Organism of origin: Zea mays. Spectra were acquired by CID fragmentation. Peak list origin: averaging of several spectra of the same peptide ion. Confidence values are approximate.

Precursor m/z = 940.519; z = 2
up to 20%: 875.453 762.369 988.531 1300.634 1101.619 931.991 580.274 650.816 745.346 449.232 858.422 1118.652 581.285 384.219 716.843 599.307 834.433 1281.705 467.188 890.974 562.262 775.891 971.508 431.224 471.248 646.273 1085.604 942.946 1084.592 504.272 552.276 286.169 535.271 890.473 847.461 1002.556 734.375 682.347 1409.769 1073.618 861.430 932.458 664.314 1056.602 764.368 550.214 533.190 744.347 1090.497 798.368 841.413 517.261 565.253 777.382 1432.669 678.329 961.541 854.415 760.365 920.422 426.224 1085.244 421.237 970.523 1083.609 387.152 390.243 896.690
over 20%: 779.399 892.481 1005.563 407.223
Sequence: VLGNSQYILLPFQPYK, high, 99%
Calculated mass: 1879.0244 Da
Matched intensity: 64%
Order taken from the database: G3-N4, F12-Q13, P14-K16
Peak labels: 384.219 b4, 387.152 GNSQ internal, 407.223 y3, 471.248 b5, 599.307 b6, 682.347 y5, 734.375 a7, 745.346 b7-17, 762.369 b7, 779.399 y6, 834.433 y14^2, 847.461 a8, 858.422 b8-17, 875.453 b8, 890.974 y15^2, 892.481 y7, 931.991 precursor-17^2, 970.523 b9-18, 971.508 b9-17, 988.531 b9, 1005.563 y8, 1073.618 a10, 1083.609 b10-18, 1084.592 b10-17, 1085.604 b10-17 iso1, 1101.619 b10, 1118.652 y9, 1281.705 y10, 1409.769 y11